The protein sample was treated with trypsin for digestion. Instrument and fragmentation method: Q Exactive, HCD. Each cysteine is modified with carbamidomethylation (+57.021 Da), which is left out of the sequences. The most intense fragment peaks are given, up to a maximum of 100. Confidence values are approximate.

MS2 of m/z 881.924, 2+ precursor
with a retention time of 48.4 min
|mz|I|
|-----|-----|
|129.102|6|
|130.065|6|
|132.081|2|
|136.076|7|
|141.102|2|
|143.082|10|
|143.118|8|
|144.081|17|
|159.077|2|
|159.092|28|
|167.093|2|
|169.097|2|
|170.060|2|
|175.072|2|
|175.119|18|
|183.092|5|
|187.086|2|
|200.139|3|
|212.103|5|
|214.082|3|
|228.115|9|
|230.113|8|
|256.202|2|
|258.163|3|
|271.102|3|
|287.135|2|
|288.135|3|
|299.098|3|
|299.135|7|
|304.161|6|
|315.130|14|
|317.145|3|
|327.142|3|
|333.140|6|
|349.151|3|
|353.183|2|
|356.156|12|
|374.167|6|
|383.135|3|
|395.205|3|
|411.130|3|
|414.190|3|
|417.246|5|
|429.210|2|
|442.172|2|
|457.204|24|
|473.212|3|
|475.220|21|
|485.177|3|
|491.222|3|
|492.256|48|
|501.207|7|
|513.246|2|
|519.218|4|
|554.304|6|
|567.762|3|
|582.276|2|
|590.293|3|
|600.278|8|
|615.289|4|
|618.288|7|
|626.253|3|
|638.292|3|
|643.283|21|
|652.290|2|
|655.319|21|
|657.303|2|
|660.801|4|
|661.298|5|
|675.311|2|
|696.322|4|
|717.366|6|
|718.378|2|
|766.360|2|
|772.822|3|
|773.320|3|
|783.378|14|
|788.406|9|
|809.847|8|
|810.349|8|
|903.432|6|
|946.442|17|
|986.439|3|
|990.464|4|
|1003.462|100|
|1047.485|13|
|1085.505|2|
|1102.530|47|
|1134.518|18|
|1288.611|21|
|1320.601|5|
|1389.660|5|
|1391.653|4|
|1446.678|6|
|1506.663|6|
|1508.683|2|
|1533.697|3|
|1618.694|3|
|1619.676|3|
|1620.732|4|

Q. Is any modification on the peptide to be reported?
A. Yes. Modification(s): carbamylation on the N-terminus.

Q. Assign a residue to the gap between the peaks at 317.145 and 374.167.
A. The difference is 57.022, which corresponds to glycine (G), residue mass 57.021.

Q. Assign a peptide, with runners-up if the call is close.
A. [Carbamyl]-VSSGTWVGYQYPGYR
Confidence: fairly confident

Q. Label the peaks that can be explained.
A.
1003.462 y8
492.256 y4
1102.530 y9
159.092 imm(W)
457.204 b5-H2O
1288.611 y10
643.283 b6-H2O
655.319 y5
175.119 y1
946.442 y7
783.378 y6
356.156 b4-H2O
143.082 b1
230.113 b2
299.135 b3-H2O
136.076 imm(Y)
333.140 internal SSGT
374.167 b4
1446.678 y12
1389.660 y11
212.103 b2-H2O
661.298 b6
1620.732 y14
395.205 y3
317.145 b3
288.135 internal TW
638.292 y5-NH3
349.151 internal GYQ
986.439 y8-NH3
159.077 internal GT
175.072 internal SS
1085.505 y9-NH3

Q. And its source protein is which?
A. Beta-crystallin B1 (CRYBB1, P53674), residues 188 to 202.

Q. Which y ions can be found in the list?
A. y1, y3, y4, y5, y6, y7, y8, y9, y10, y11, y12 and y14.

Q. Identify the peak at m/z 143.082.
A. m/z 143.082 represents b1, namely the first residue (V), charge 1+.